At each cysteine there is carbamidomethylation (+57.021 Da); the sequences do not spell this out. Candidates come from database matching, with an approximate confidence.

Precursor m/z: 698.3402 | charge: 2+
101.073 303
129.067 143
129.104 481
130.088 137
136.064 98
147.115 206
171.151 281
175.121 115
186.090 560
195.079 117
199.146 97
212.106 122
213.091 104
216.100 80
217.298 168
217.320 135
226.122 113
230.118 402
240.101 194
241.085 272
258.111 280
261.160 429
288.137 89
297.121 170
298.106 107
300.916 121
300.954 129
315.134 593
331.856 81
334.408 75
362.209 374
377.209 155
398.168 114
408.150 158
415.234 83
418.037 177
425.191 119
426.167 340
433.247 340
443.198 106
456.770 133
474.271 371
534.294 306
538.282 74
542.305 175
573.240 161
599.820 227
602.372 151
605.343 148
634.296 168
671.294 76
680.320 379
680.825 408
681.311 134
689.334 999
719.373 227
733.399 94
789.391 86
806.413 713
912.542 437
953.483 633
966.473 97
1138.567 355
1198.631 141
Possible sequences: {"QEGQFSNATATNK": "99%"}
Mods: none; Calculated monoisotopic mass: 1394.6426 Da; Precursor mass error: +16.6 ppm; Intensity explained: 60%; Cleavages seen: 10 of 12; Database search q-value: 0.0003; Source protein: WxL domain-containing protein (RAK27_09965, A0AAW9JZR6); Location: 135-147
Ions assigned: y1 = 147.12 | y2 = 261.16 | y3 = 362.21 | y4 = 433.25 | y5 = 534.29 | y7 = 719.37 | y8 = 806.41 | y9 = 953.48 | y11 = 1138.57 | b2 = 258.11 | b3 = 315.13 | b4 = 443.20 | y1-H2O = 129.10 | y1-NH3 = 130.09 | y4-H2O = 415.23 | y8-NH3 = 789.39 | b2-H2O = 240.10 | b2-NH3 = 241.09 | b3-H2O = 297.12 | b3-NH3 = 298.11 | b4-NH3 = 426.17 | b5-NH3 = 573.24 | a1 = 101.07 | a2 = 230.12 | parent-H2O²⁺ = 689.33 | GQ internal = 186.09 | TN internal = 216.10

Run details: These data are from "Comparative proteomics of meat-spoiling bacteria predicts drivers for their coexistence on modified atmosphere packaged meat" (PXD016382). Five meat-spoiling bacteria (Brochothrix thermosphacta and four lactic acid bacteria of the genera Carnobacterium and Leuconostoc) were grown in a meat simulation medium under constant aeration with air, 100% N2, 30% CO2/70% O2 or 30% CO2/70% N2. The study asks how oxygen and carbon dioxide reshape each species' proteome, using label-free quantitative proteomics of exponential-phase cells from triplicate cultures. The sample: material: bacterial cells; medium: meat simulation medium; time: exponential growth phase. The protein sample was treated with trypsin for digestion. Spectra from Q Exactive HF-X, fragmentation method HCD.